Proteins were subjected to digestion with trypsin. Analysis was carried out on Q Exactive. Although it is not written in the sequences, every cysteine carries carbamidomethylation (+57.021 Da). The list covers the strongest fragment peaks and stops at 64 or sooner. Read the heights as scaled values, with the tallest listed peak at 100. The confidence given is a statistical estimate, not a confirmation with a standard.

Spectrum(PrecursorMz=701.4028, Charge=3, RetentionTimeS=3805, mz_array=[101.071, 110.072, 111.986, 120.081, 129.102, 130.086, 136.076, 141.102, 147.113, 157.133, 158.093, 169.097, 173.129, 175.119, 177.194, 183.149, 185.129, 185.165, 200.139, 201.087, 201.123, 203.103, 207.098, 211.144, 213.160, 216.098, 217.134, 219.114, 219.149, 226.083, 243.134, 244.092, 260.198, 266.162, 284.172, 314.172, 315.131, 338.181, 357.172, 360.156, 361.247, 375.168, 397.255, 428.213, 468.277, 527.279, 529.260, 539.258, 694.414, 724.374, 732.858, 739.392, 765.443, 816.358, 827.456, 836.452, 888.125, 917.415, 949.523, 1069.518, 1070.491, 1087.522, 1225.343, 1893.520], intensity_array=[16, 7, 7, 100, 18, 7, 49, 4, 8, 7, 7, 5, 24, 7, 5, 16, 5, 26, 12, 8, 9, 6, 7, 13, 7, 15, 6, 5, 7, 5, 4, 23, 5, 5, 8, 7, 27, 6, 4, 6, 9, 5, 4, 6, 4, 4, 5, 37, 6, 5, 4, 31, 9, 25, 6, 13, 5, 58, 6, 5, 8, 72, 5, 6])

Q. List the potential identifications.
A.
1. AEAKEPLPILFQAGYLTIK	very high

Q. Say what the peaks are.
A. y1+ 147.11, y2+ 260.20, y3+ 361.25, y6+ 694.41, y7+ 765.44, b2+ 201.09, b5+ 529.26, b7+ 739.39, b8+ 836.45, b9+ 949.52, y1-H2O+ 129.10, y1-NH3+ 130.09, immonium Q 101.07, immonium F 120.08, immonium Y 136.08

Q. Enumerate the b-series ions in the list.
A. b2, b5, b7, b8 and b9.

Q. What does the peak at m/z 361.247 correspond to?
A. mz=361.247; ion=y3+; description=the last 3 residues (TIK), charge 1+

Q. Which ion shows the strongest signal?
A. At m/z 120.081: immonium F, corresponding to the immonium ion of phenylalanine.